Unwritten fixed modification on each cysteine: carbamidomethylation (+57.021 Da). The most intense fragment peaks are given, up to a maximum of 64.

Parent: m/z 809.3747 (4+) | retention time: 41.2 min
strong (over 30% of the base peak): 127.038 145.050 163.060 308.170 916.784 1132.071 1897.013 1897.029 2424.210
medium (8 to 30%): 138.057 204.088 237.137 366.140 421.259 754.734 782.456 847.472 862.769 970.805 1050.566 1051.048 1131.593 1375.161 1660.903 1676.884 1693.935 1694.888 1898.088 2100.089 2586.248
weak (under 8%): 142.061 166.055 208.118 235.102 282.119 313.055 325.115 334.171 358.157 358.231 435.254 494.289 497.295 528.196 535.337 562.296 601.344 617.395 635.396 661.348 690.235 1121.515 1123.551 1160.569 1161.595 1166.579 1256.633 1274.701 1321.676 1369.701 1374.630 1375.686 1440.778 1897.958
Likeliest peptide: VHAILTYN(HexNAc2Hex7)GTNHLIK (90%)
Modifications: an N-glycan of composition HexNAc2Hex7 on N8
Formula: C135H220N24O66
Calculated monoisotopic mass: 3233.4597 Da
Intensity explained: 46%
Bond coverage: 6 of 14
Marked peaks: 138.057 (HexNAc fragment oxonium), 204.088 (HexNAc oxonium), 237.137 (b2), 308.170 (b3), 366.140 (HexHexNAc oxonium), 421.259 (b4), 528.196 (Hex2HexNAc oxonium), 635.396 (b6), 661.348 (b12(2+)), 754.734 (Y3(3+)), 782.456 (y7), 847.472 (Y0(2+)), 862.769 (Y5(3+)), 1050.566 (Y2(2+)), 1131.593 (Y3(2+)), 1321.676 (b12), 1440.778 (y13-NH3), 1693.935 (Y0), 1897.013 (Y1), 2100.089 (Y2), 2424.210 (Y4), 2586.248 (Y5)

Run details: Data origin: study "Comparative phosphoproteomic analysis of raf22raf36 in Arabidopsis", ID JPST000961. The sample was obtained from Arabidopsis thaliana. The study examines how the Raf-like kinases Raf36 and Raf22, which act downstream of SnRK2 kinases, shape abscisic acid (ABA) signalling in Arabidopsis. Phosphoproteomes of wild-type and raf22raf36-1 double mutant plants were compared to find proteins phosphorylated downstream of these kinases. Cleavage enzyme: trypsin. Instrument = TripleTOF 5600.